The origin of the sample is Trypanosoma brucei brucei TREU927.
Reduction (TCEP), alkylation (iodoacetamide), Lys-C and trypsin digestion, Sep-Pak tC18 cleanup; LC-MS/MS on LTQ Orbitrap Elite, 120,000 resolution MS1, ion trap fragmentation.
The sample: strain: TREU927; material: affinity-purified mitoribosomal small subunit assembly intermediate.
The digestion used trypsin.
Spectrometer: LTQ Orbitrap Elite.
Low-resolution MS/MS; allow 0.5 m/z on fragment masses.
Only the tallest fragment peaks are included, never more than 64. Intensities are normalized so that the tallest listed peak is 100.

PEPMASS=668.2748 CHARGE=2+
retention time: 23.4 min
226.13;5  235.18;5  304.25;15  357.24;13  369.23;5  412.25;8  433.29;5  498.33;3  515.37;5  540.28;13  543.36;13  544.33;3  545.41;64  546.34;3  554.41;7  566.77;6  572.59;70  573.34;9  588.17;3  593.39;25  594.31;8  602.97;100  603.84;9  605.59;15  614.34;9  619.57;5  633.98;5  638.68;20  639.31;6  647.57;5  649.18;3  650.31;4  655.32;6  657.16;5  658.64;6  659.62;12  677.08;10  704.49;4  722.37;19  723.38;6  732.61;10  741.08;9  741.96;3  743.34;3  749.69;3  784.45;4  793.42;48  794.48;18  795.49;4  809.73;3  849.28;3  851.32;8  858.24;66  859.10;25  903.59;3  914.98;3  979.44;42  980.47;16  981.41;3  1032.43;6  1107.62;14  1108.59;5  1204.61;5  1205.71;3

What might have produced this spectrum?
  MPQWAEC(cam)EER [0.99]

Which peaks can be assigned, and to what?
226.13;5 [?]  235.18;5 [?]  304.25;15 [y2]  357.24;13 [b3]  369.23;5 [?]  412.25;8 [?]  433.29;5 [y3]  498.33;3 [?]  515.37;5 [a4]  540.28;13 [?]  543.36;13 [b4]  544.33;3 [b4 isotope]  545.41;64 [y8-H2O²⁺]  546.34;3 [?]  554.41;7 [y8²⁺]  566.77;6 [?]  572.59;70 [?]  573.34;9 [?]  588.17;3 [?]  593.39;25 [y4]  594.31;8 [y4 isotope]  602.97;100 [y9²⁺]  603.84;9 [?]  605.59;15 [?]  614.34;9 [b5]  619.57;5 [?]  633.98;5 [?]  638.68;20 [?]  639.31;6 [?]  647.57;5 [?]  649.18;3 [?]  650.31;4 [?]  655.32;6 [?]  657.16;5 [?]  658.64;6 [?]  659.62;12 [prec-H2O²⁺]  677.08;10 [?]  704.49;4 [?]  722.37;19 [y5]  723.38;6 [y5 isotope]  732.61;10 [?]  741.08;9 [?]  741.96;3 [?]  743.34;3 [b6]  749.69;3 [?]  784.45;4 [?]  793.42;48 [y6]  794.48;18 [y6 isotope]  795.49;4 [?]  809.73;3 [?]  849.28;3 [?]  851.32;8 [?]  858.24;66 [?]  859.10;25 [?]  903.59;3 [?]  914.98;3 [?]  979.44;42 [y7]  980.47;16 [y7 isotope]  981.41;3 [?]  1032.43;6 [b8]  1107.62;14 [y8]  1108.59;5 [y8 isotope]  1204.61;5 [y9]  1205.71;3 [y9 isotope]

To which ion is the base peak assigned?
The peak at m/z 602.97 belongs to y9²⁺, i.e. the last 9 residues (PQWAECEER), charge 2+.

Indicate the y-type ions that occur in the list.
y2, y3, y4, y5, y6, y7, y8 and y9.

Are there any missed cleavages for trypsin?
None were missed.

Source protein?
Small ribosomal subunit protein mS41 (Tb10.26.0750, Q389L3), residues 171 to 180.